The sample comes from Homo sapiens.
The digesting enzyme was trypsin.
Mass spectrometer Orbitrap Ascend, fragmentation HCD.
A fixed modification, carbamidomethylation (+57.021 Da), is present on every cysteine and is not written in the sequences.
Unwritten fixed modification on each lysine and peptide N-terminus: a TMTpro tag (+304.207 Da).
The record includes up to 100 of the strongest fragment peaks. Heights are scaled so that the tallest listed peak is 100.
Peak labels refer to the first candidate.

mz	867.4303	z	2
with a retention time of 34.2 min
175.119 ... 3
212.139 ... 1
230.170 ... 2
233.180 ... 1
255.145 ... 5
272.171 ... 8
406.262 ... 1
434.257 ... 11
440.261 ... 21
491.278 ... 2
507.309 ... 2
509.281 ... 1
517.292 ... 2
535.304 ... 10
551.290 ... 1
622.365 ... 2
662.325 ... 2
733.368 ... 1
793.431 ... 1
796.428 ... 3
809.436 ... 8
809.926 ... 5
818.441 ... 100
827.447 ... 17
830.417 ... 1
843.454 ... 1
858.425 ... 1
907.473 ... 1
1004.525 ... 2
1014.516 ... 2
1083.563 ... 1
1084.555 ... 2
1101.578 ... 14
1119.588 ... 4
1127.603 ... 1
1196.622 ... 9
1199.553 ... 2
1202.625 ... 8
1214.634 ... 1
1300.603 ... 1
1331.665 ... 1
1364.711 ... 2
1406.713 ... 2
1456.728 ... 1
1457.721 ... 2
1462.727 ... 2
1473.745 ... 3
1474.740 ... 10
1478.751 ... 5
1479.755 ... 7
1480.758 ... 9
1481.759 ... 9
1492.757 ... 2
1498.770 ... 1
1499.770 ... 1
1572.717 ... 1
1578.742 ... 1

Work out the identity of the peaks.
175.119  y1
272.171  y2
440.261  y4
1199.553  y11
1300.603  y12
434.257  b1
535.304  b2
843.454  b5
1014.516  b7
1127.603  b8
255.145  y2-NH3
509.281  y5-H3PO4
622.365  y6-H3PO4
793.431  y8-H3PO4
907.473  y9-H3PO4
1004.525  y10-H3PO4
1101.578  y11-H3PO4
551.290  y11-H3PO4^2
1202.625  y12-H3PO4
517.292  b2-H2O
1196.622  b9-H3PO4
1364.711  b11-H3PO4
406.262  a1
507.309  a2
818.441  precursor-H3PO4^2
858.425  precursor-H2O^2

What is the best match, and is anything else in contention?
ETPPNGNLS(ph)PAPR
Estimated confidence: 0.99

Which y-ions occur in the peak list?
y1, y2, y4, y11 and y12.

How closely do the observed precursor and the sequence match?
Expected m/z 867.4308; deviation -0.6 ppm.

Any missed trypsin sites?
No missed sites.